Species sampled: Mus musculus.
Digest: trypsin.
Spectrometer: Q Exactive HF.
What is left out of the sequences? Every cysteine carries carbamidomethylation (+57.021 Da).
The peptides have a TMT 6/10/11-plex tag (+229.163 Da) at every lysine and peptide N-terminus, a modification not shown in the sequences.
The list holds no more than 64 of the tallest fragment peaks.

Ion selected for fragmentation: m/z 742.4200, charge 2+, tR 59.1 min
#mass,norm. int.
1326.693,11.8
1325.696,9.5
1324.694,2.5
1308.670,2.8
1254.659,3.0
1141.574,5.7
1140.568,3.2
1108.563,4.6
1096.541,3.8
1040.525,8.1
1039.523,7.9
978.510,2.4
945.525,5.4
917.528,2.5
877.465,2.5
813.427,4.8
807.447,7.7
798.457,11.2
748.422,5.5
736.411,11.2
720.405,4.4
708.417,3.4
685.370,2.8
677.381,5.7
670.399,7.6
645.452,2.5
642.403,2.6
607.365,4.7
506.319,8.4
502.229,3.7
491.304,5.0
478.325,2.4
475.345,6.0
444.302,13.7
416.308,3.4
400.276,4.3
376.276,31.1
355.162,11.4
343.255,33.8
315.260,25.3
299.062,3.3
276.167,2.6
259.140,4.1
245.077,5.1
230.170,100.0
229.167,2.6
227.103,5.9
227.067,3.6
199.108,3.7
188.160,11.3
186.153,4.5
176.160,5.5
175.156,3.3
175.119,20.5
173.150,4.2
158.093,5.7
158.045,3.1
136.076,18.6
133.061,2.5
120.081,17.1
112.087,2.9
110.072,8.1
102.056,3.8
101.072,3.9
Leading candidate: LYTEAWDK (confidence 0.99)
Modifications: only the fixed ones
Matched intensity: 52%
Cleavages seen: 7 of 7
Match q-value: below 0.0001
Protein: Nebulin (Neb, A0A571BF58)
Precursor neutral mass: 1482.825 Da
Order taken from the database: none
Explained peaks:
- 102.056: imm(E)
- 136.076: imm(Y)
- 230.170: cleaved tag
- 315.260: a1
- 343.255: b1
- 376.276: y1
- 478.325: a2
- 491.304: y2
- 506.319: b2
- 607.365: b3
- 677.381: y3
- 708.417: a4
- 736.411: b4
- 748.422: y4
- 807.447: b5
- 877.465: y5
- 978.510: y6
- 1108.563: b7
- 1141.574: y7